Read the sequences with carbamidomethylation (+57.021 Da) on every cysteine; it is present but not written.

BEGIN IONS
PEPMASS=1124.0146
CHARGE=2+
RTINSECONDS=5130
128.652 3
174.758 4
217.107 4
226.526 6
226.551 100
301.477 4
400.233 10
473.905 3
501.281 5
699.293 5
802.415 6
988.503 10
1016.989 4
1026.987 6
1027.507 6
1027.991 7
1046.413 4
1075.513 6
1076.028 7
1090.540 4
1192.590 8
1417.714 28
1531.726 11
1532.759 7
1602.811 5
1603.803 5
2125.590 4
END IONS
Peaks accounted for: 1531.726 -> y13-NH3+; 988.503 -> y8+; 400.233 -> y3+; 1192.590 -> y10+; 802.415 -> y7+; 699.293 -> b8+; 501.281 -> y4+
Peptide call: GEAAGTDPNNQGFWGMLTPQR
Reliability: fairly confident
Mods: none; Elemental formula: C96H143N29O32S; Calculated monoisotopic mass: 2246.0175 Da; Mass error: -1.3 ppm; Explained intensity: 20%; Backbone bonds with an ion: 6 of 20; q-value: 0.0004; Source protein: Uncharacterized protein (DAEQUDRAFT_750506, A0A165QZG4); Location: 59-79

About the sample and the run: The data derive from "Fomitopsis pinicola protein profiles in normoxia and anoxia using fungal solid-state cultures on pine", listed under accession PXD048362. The sample derives from Fomitopsis pinicola. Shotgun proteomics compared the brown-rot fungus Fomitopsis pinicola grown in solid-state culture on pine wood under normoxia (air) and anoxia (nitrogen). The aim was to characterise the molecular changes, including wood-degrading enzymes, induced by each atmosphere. Proteins were subjected to digestion with trypsin. The mass spectrometer was Orbitrap Exploris 480.